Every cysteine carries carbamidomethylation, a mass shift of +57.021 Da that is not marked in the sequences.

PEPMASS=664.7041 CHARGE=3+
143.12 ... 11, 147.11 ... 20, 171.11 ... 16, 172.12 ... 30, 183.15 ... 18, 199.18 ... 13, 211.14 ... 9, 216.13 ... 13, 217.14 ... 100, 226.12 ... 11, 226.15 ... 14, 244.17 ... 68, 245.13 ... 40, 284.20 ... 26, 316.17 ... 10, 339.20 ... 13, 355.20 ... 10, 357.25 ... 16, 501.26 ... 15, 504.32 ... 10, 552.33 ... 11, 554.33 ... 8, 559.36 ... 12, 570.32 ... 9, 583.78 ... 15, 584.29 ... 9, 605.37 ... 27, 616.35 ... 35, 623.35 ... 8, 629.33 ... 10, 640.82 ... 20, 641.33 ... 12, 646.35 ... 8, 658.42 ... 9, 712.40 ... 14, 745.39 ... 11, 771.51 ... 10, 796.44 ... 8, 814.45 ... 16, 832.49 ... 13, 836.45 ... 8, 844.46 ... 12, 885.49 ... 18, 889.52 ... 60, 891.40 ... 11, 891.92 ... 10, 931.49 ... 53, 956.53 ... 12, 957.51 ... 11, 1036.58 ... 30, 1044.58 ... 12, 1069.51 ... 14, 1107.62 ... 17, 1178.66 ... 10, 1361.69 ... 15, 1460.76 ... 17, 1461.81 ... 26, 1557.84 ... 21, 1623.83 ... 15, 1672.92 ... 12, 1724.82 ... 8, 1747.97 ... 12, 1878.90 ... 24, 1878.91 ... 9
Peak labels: 143.12 -> int(VA-CO); 147.11 -> y1; 171.11 -> int(VA); 183.15 -> int(LP-CO); 211.14 -> int(LP); 216.13 -> int(SK); 217.14 -> a2; 226.15 -> y2-H2O; 244.17 -> y2; 245.13 -> b2; 316.17 -> b3; 355.20 -> int(PSVA); 357.25 -> y3; 504.32 -> y4; 605.37 -> y5; 796.44 -> b8-H2O; 814.45 -> b8; 832.49 -> y7; 885.49 -> b9; 889.52 -> y8; 956.53 -> b10; 1036.58 -> y9; 1107.62 -> y10; 1178.66 -> y11; 1461.81 -> y14; 1747.97 -> y17
Peptide matches:
  MLASKPSVAAFGNLTFLPK: 99%
Calculated mass: 1991.0914 Da; Mass error: -0.5 ppm; Matched intensity: 52%; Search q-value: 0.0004; Protein match: Mitochondrial-processing peptidase subunit alpha (NEMVEDRAFT_v1g11103, A7SBN5); Species: Nematostella vectensis; Precursor neutral mass: 1991.090 Da; Order not shown by the fragments: M1-L2, S4-K5, P6-V8, N13-L14

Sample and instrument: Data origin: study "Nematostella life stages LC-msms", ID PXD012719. This one is from Nematostella vectensis. Proteins were subjected to digestion with trypsin. Data acquired on Q Exactive. Fragments with a clear isotope pattern were recalculated as singly charged ions.